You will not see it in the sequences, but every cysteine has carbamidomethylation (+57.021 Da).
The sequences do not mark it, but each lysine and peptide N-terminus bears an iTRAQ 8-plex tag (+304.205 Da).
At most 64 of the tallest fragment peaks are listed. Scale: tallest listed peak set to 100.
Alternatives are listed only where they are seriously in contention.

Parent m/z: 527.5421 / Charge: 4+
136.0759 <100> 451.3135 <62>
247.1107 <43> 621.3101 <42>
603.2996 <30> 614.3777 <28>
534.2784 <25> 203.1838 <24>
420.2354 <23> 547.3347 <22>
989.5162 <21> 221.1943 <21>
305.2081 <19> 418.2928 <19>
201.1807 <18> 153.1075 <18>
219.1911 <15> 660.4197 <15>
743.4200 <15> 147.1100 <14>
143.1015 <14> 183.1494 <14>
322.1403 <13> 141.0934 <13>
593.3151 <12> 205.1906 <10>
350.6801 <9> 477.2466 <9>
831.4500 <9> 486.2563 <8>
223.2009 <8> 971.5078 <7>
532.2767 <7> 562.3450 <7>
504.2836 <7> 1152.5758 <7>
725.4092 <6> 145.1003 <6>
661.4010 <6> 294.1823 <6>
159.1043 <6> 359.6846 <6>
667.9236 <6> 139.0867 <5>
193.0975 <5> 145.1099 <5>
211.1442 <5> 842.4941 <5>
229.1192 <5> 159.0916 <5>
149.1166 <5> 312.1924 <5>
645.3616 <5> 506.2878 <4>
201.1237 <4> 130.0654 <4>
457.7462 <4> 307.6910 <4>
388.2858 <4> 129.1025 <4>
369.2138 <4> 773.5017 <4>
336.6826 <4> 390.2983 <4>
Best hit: DGGSPITGYLVEYK
Certainty: confident
Mods: only the fixed ones
Formula: C82[13C]14H151N21[15N]2O29
Mass error: -3.1 ppm
Cleavages seen: 10 of 13
Neutral mass: 2106.139 Da
Stretches of unproven order: P5-I6, T7-G8
Fragment matches:
136.0759 <100> [imm(Y)] 451.3135 <62> [y1]
247.1107 <43> [unassigned] 621.3101 <42> [b4]
603.2996 <30> [b4-18] 614.3777 <28> [y2]
534.2784 <25> [b3] 203.1838 <24> [unassigned]
420.2354 <23> [b1] 547.3347 <22> [unassigned]
989.5162 <21> [b8] 221.1943 <21> [unassigned]
305.2081 <19> [whole tag] 418.2928 <19> [unassigned]
201.1807 <18> [unassigned] 153.1075 <18> [unassigned]
219.1911 <15> [unassigned] 660.4197 <15> [unassigned]
743.4200 <15> [y3] 147.1100 <14> [unassigned]
143.1015 <14> [unassigned] 183.1494 <14> [int PI-28]
322.1403 <13> [int TGY] 141.0934 <13> [unassigned]
593.3151 <12> [a4] 205.1906 <10> [unassigned]
350.6801 <9> [unassigned] 477.2466 <9> [unassigned]
831.4500 <9> [b6] 486.2563 <8> [unassigned]
223.2009 <8> [unassigned] 971.5078 <7> [b8-18]
532.2767 <7> [int PITGY] 562.3450 <7> [unassigned]
504.2836 <7> [unassigned] 1152.5758 <7> [b9]
725.4092 <6> [y3-18] 145.1003 <6> [unassigned]
661.4010 <6> [unassigned] 294.1823 <6> [unassigned]
159.1043 <6> [unassigned] 359.6846 <6> [unassigned]
667.9236 <6> [unassigned] 139.0867 <5> [unassigned]
193.0975 <5> [unassigned] 145.1099 <5> [unassigned]
211.1442 <5> [int PI] 842.4941 <5> [y4]
229.1192 <5> [unassigned] 159.0916 <5> [unassigned]
149.1166 <5> [unassigned] 312.1924 <5> [int PIT]
645.3616 <5> [unassigned] 506.2878 <4> [a3]
201.1237 <4> [unassigned] 130.0654 <4> [unassigned]
457.7462 <4> [unassigned] 307.6910 <4> [y2(2+)]
388.2858 <4> [unassigned] 129.1025 <4> [unassigned]
369.2138 <4> [int PITG] 773.5017 <4> [unassigned]
336.6826 <4> [unassigned] 390.2983 <4> [unassigned]

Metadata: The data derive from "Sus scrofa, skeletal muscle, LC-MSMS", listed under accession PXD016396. The sample was prepared from Sus scrofa domesticus. Recorded for this sample: run type: fraction series; strain: Duroc x Landrace x Large White crossbred; material: longissimus dorsi skeletal muscle; multiplexed diets: control (1.31% lysine), lysine deficiency (0.83% lysine), lysine rescue, pooled reference; fraction: 14. Digested with trypsin. MS instrument: Orbitrap Fusion | fragmentation: HCD.